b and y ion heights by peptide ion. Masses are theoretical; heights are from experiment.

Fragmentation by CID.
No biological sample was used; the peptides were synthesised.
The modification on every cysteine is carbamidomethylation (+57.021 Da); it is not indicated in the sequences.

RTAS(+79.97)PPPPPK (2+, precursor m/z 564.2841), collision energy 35
244.166=4.00 y2
258.156=2.00 b2
297.126=5.00 b5^2
329.193=2.00 b3
341.218=9.00 y3
345.652=21.00 b6^2
394.179=7.00 b7^2
400.191=1.00 y7^2
435.710=1.00 y8^2
438.271=24.00 y4
442.705=3.00 b8^2
486.234=3.00 y9^2
496.192=6.00 b4
535.324=11.00 y5
593.244=1.00 b5
632.377=100.00 y6
690.297=5.00 b6
787.350=3.00 b7
799.375=3.00 y7
870.412=1.00 y8
884.403=3.00 b8

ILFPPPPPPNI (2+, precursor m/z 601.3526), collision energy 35
227.175=16.00 b2
343.198=1.00 y3
374.244=41.99 b3
440.250=4.00 y4
471.297=8.00 b4
537.303=9.00 y5
568.349=5.00 b5
634.356=6.00 y6
665.402=7.00 b6
731.409=9.00 y7
762.455=3.00 b7
828.461=100.00 y8
859.508=2.00 b8
956.560=2.00 b9
975.530=2.00 y9
1070.603=2.00 b10

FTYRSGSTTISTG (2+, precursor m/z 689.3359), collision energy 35
264.119=14.00 y3
356.674=4.00 b6^2
377.203=3.00 y4
400.190=2.00 b7^2
450.714=2.00 b8^2
478.251=5.00 y5
483.746=3.00 y10^2
501.238=9.00 b9^2
557.780=27.00 b10^2
565.278=6.00 y11^2
568.288=25.00 b4
579.298=7.00 y6
601.296=27.00 b11^2
615.802=4.00 y12^2
651.820=27.00 b12^2
655.320=6.00 b5
666.330=6.00 y7
712.341=5.00 b6
723.352=1.00 y8
799.373=4.00 b7
810.384=4.00 y9
900.421=14.00 b8
966.485=2.00 y10
1001.469=22.00 b9
1114.553=100.00 b10
1129.548=5.00 y11
1201.585=18.99 b11

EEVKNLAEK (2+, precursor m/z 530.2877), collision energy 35
259.092=18.99 b2
276.155=13.00 y2
347.193=18.01 y3
351.711=9.00 y6^2
357.195=1.00 b6^2
358.161=8.00 b3
401.245=100.00 y7^2
457.235=28.00 b8^2
460.277=13.00 y4
465.766=18.01 y8^2
486.256=3.00 b4
574.320=52.98 y5
600.299=1.00 b5
702.414=45.00 y6
713.383=3.00 b6
784.420=7.00 b7
801.483=56.98 y7
913.463=17.00 b8

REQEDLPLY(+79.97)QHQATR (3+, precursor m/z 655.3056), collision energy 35
272.130=2.00 b4^2
276.167=6.00 y2
286.151=2.00 b2
306.664=8.00 y5^2
347.204=12.00 y3
386.185=1.00 b6^2
414.210=5.00 b3
434.712=4.00 b7^2
475.262=22.00 y4
491.254=3.00 b8^2
492.208=9.00 y7^2
543.252=15.00 b4
548.750=12.00 y8^2
597.277=100.00 y9^2
612.321=30.00 y5
658.279=7.00 b5
676.798=1.00 b10^2
711.332=3.00 y11^2
740.380=15.00 y6
745.327=10.00 b11^2
771.363=62.99 b6
775.854=1.00 y12^2
809.357=18.99 b12^2
839.883=4.00 y13^2
844.875=6.00 b13^2
868.416=3.00 b7
895.399=4.00 b14^2
904.404=3.00 y14^2
981.500=10.00 b8
983.409=14.00 y7
1096.494=6.00 y8
1193.546=3.00 y9
1224.530=2.00 b9
1352.588=3.00 b10

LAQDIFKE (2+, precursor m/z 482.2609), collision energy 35
148.060=18.99 y1
185.128=37.01 b2
276.155=48.00 y2
313.187=17.00 b3
390.200=73.00 y6^2
408.734=17.00 b7^2
423.224=56.98 y3
425.719=20.00 y7^2
428.214=18.99 b4
536.308=20.00 y4
541.298=37.01 b5
651.335=60.01 y5
688.366=58.01 b6
779.393=100.00 y6
816.461=52.00 b7
850.430=20.00 y7

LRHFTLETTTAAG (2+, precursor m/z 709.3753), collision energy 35
521.257=1.00 y6
550.298=2.00 b9^2
554.320=2.00 b4
600.822=6.00 b10^2
636.341=39.99 b11^2
650.299=3.00 y7
655.367=2.00 b5
671.859=100.00 b12^2
768.452=5.00 b6
897.494=5.00 b7
998.542=2.00 b8
1099.589=3.00 b9
1200.637=1.00 b10

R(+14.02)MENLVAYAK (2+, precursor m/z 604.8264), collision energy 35
218.150=13.00 y2
302.165=2.00 b2
329.671=2.00 b5^2
379.205=15.00 b6^2
381.213=25.00 y3
414.723=16.00 b7^2
431.207=7.00 b3
452.250=27.00 y4
496.255=4.00 b8^2
531.774=1.00 b9^2
545.250=4.00 b4
551.319=4.00 y5
658.334=23.00 b5
664.403=1.00 y6
757.403=45.00 b6
778.446=6.00 y7
828.440=100.00 b7
907.488=1.00 y8
991.503=58.98 b8
1038.529=5.00 y9
1062.540=64.01 b9

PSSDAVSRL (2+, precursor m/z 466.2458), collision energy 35
185.092=27.00 b2
237.655=1.00 y4^2
272.124=8.00 b3
273.174=1.00 y5^2
288.203=9.00 y2
374.203=3.00 y7^2
375.235=48.00 y3
387.151=40.99 b4
400.698=39.99 b8^2
417.719=4.00 y8^2
458.188=100.00 b5
474.303=45.00 y4
545.341=58.01 y5
557.257=12.00 b6
644.289=1.00 b7
660.367=25.00 y6
747.400=93.02 y7
800.390=2.00 b8
834.432=49.00 y8